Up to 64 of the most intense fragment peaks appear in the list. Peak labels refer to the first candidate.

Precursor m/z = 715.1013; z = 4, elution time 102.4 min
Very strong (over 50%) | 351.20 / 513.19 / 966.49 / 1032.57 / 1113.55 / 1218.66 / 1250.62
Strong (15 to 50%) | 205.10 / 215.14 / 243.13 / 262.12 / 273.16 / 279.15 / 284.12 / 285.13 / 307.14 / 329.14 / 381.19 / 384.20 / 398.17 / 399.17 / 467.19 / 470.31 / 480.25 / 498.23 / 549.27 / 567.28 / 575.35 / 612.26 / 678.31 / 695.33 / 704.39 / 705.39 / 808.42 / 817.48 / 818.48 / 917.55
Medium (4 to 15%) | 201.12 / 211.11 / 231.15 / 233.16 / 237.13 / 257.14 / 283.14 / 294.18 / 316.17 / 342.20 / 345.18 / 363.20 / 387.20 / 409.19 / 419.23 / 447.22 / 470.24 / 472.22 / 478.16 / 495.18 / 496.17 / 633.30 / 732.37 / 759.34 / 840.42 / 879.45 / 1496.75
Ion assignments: b2 (205.10); b3 (262.12); int PGE (284.12); y2 (294.18); int NDV (329.14); int IEV (342.20); y3 (351.20); a4 (381.19); int FVH (384.20); int PGEN (398.17); b4 (409.19); int FSAI (419.23); int GFIE (447.22); y4 (480.25); int PGEND (513.19); y5-H2O (549.27); y5 (567.28); int PGENDV (612.26); b6-H2O (633.30); y6-NH3 (678.31); y6 (695.33); b7-H2O (732.37); y7 (808.42); y8 (879.45); y9 (966.49); y10 (1113.55); y11 (1250.62); y13 (1496.75)
Top candidate: GFGFIEVPGENDVFVHFSAIQSEGFK
Match probability: 0.99
Next best: none
Error: +0.1 ppm | Bonds covered: 14 of 25 | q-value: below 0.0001 | Measured neutral mass: 2856.376 Da | Stretches of unproven order: G1-F2, I5-V13, F14-V15, F25-K26
Another precursor seems to contribute: IPWDVLEVISTR, 2+, precursor 714.40. Ions: y3 (363.20); y5 (575.35); y6 (704.39); y7 (817.48)

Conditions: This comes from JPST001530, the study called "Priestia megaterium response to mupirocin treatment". The sample analysed here came from Priestia megaterium NBRC 15308 = ATCC 14581. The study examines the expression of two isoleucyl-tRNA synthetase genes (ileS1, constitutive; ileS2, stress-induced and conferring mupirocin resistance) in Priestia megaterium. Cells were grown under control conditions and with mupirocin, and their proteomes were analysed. Experimental condition: strain: NBRC 15308 (ATCC 14581). Digestion of the proteins employed trypsin. Run on Q Exactive.